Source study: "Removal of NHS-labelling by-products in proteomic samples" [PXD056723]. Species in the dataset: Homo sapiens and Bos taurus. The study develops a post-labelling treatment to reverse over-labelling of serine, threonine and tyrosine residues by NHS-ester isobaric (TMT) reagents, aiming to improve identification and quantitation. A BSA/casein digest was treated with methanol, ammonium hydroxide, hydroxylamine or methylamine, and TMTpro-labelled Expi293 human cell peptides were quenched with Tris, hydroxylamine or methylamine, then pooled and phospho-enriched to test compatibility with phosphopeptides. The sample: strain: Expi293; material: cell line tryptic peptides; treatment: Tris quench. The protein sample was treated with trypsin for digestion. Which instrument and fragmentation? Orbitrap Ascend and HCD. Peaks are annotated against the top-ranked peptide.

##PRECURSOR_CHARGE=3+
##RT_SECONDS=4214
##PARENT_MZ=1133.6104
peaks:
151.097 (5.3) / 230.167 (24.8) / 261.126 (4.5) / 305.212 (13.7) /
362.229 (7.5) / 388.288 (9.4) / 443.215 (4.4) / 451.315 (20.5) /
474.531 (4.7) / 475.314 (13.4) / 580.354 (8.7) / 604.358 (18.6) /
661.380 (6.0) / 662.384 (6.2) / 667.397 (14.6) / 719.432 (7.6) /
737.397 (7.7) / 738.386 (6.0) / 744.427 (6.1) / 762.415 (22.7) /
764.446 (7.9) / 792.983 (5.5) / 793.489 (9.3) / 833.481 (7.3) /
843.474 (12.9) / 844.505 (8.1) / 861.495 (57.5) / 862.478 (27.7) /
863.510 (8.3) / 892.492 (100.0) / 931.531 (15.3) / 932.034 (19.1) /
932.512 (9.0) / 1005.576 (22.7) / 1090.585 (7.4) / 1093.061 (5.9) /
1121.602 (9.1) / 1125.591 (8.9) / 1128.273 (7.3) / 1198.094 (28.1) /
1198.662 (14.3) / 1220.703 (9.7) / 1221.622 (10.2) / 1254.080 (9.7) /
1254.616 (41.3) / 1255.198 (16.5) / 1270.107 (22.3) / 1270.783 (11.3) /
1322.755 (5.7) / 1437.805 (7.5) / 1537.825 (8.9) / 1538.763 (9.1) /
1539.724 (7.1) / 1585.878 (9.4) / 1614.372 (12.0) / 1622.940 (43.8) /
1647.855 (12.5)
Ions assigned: 451.315 [y(1)+], 580.354 [y(2)+], 667.397 [y(3)+], 892.492 [y(6)+], 1005.576 [y(7)+], 719.432 [y(8)++], 792.983 [y(9)++], 931.531 [y(11)++], 362.229 [b(1)+], 475.314 [b(2)+], 604.358 [b(3)+], 661.380 [b(4)+], 762.415 [b(5)+], 861.495 [b(6)+], 1121.602 [b(8)+], 1220.703 [b(9)+], 1537.825 [b(12)+], 744.427 [b(5)-H2O+], 843.474 [b(6)-H2O+], 305.212 [intact tag], 793.489 [y(9)++ isotope], 932.034 [y(11)++ isotope]
Rank 1: (tmtpro)-GIEGTVPYVTTDYNFK(tmtpro)LPGASEK(tmtpro) (almost certain, 99%)
Formula: C137[13C]21H247N29[15N]6O46 | Calculated monoisotopic mass: 3397.8591 Da | Error: -14.6 ppm | Species: Homo sapiens | Observed mass: 3397.809 Da | Stretches of unproven order: P7-Y8, T10-D12, Y13-N14, P18-A20